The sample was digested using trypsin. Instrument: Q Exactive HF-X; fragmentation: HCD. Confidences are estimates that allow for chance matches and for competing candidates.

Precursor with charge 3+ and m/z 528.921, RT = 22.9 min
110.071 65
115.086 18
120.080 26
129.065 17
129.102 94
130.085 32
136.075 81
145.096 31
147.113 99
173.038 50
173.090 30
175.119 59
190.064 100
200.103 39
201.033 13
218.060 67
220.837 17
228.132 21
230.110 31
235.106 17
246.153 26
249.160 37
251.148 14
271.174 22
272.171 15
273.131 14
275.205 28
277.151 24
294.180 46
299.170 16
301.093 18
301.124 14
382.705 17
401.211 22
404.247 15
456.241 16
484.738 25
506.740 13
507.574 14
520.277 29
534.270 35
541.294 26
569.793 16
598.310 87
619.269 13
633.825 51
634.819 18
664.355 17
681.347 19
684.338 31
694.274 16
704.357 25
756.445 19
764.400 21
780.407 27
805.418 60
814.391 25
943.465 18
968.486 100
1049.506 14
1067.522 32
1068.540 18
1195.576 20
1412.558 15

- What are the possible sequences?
  NCTAGAVYTYHEKK (confident, 99%)

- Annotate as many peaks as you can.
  {"110.071": "imm(H)", "129.065": "internal AG", "129.102": "y1-H2O", "130.085": "y1-NH3", "136.075": "imm(Y)", "145.096": "internal TA-CO", "147.113": "y1", "173.090": "internal TA", "190.064": "a2", "200.103": "internal AGA", "201.033": "b2-NH3", "218.060": "b2", "228.132": "internal GAV", "230.110": "internal TAG", "275.205": "y2", "299.170": "internal AGAV", "301.093": "b3-H2O", "404.247": "y3", "484.738": "y7²⁺", "534.270": "y8²⁺", "569.793": "y9²⁺", "598.310": "y10²⁺", "633.825": "y11²⁺", "684.338": "y12²⁺", "704.357": "y5", "805.418": "y6", "968.486": "y7"}

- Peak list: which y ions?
  y1, y2, y3, y5, y6, y7, y8, y9, y10, y11 and y12.

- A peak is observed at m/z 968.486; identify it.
  The peak at m/z 968.486 comes from y7, that is, the last 7 residues (YTYHEKK), charge 1+.

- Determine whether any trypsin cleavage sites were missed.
  Yes, 1; the enzyme did not cut after K13.

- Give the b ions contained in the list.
  b2.